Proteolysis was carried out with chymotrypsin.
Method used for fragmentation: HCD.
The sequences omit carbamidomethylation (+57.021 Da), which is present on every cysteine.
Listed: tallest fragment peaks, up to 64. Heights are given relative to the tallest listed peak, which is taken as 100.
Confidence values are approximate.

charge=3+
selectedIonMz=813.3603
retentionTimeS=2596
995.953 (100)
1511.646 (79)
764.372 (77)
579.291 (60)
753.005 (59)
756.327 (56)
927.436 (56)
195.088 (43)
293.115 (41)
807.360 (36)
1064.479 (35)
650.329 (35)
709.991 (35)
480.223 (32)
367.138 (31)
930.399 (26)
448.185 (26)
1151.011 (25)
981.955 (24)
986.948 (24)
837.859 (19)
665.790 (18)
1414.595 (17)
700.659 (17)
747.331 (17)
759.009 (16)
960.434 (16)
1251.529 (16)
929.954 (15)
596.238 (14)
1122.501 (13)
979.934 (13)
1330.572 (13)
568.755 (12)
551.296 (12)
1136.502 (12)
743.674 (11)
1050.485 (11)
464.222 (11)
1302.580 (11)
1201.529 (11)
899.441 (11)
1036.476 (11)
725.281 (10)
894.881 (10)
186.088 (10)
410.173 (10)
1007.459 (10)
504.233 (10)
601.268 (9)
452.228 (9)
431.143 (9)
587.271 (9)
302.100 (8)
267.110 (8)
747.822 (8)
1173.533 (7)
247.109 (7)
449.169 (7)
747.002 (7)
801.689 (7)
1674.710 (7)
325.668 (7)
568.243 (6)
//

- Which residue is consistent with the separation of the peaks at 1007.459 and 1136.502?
  The spacing of 129.043 matches glutamate (E), whose residue mass is 129.043.

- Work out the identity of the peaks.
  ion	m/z
y3 +HEY	448.19
y9	1007.46
y9^2	504.23
y10 +E	1136.50
y10^2	568.76
y11 +D	1251.53
y12 +Y	1414.60
y13 +P	1511.65
y13^2	756.33
y14 +Y	1674.71
y14^2	837.86
y15^2 +N	894.88
y16^2 +A	930.40
y17^2 +V	979.93
y18^2 +L	1036.48
y20^2 +GD	1122.50
y21^2 +G	1151.01
b2 +HG	195.09
b4 +GD	367.14
b5 +L	480.22
b6 +V	579.29
b7 +A	650.33
b7^2	325.67
b8 +N	764.37
b9 +Y	927.44
b9^2	464.22
b12 +PYD	1302.58
b18^2	960.43
b19^2 +A	995.95
b20^2 +H	1064.48
y2-H2O	293.12
b19-H2O^2	986.95
a5	452.23
a6	551.30
a9	899.44
precursor-H2O^3	807.36
internal AN	186.09
internal HE	267.11

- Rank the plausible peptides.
  HGGDLVANYPYDETRSGSAHEY
Match confidence: 0.99
Lower-ranked matches: none